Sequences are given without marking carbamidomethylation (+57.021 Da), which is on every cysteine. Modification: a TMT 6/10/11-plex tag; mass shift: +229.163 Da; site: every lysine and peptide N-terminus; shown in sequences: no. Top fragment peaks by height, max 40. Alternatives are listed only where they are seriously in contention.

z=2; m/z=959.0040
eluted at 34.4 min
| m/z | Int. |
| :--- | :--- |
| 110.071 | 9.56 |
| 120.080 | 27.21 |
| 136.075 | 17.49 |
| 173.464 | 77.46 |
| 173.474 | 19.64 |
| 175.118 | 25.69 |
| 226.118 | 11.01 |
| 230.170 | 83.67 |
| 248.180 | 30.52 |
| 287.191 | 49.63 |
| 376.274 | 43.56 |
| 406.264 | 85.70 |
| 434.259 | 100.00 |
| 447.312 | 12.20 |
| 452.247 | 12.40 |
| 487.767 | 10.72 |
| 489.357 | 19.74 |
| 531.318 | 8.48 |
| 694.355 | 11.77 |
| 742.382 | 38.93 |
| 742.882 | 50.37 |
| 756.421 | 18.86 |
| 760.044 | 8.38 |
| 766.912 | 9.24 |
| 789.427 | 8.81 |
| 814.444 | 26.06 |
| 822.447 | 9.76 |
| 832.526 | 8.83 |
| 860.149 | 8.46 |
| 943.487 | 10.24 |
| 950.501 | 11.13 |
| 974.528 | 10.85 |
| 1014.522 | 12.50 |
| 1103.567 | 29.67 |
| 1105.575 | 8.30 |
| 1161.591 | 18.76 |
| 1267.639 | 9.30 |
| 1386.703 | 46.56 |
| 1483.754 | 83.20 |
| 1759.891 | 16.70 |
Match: GFPPQFAEYLTYVR (confident)
Chemical formula: C90[13C]4H134N19[15N]O23 | Calculated monoisotopic mass: 1916.0035 Da | Mass error: -5.3 ppm | Explained intensity: 69% | Backbone bonds with an ion: 8 of 13 | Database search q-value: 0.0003 | Precursor neutral mass: 1915.993 Da | Order not shown by the fragments: P4-Q5, Y9-V13
Matched peaks: 434.259 b2 | 406.264 a2 | 230.170 intact tag | 1483.754 y12 | 742.882 y12++ isotope | 287.191 b1 | 1386.703 y11 | 742.382 y12++ | 1103.567 b8 | 120.080 imm(F) | 814.444 y6 | 175.118 y1 | 756.421 b5 | 1161.591 y9 | 136.075 imm(Y) | 1014.522 y8 | 950.501 parent-NH3++ | 226.118 internal PQ | 974.528 b7 | 943.487 y7

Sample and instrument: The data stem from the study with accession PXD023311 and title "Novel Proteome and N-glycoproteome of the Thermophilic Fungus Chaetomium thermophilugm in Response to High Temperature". The sample was taken from Thermochaetoides thermophila. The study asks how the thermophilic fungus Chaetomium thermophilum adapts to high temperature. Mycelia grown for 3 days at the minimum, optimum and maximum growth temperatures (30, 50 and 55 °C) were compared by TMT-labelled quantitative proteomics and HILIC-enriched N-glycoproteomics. Proteins were proteolysed with trypsin. Fragmentation: HCD; instrument: Q Exactive Plus.